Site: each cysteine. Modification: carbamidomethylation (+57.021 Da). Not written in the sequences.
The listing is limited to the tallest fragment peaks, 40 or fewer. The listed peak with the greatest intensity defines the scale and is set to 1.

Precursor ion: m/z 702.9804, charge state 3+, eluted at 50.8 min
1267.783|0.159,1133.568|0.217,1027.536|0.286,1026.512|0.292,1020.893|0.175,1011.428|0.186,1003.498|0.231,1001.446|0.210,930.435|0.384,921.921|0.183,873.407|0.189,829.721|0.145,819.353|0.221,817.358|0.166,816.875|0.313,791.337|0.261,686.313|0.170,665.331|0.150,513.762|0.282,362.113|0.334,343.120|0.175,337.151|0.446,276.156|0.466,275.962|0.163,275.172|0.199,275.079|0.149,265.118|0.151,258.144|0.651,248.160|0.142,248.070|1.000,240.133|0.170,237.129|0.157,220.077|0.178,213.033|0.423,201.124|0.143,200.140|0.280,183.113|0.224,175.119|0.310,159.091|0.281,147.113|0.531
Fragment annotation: y1 +K 147.113; y2 +E 276.156; y8 1003.498; y13++ 816.875; y14++ +L 873.407; y15++ +N 930.435; b2 +SC 248.070; b3 +N 362.113; y2-H2O 258.144; y15-NH3++ 921.921; y16-H2O++ 1001.446; a2 220.077; internal CN 275.079
Suggested sequence: SCNLDEQQELVERDDEK
Match confidence: 0.90
Modifications: only the fixed ones
Molecular formula: C83H135N25O37S
Monoisotopic mass: 2105.9171 Da
Precursor error: +1.1 ppm
Explained intensity: 45%
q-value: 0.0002
Neutral mass: 2105.919 Da
Residues the ladder does not order: S1-C2, D5-E9, L10-D15

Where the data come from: In terms of species, the sample is from Homo sapiens. Experimental condition: material: wound fluid; clinical group: fingertip amputation wound; treatment: silicone finger cap. The digestion used trypsin. Tandem mass spectra were obtained on Q Exactive HF.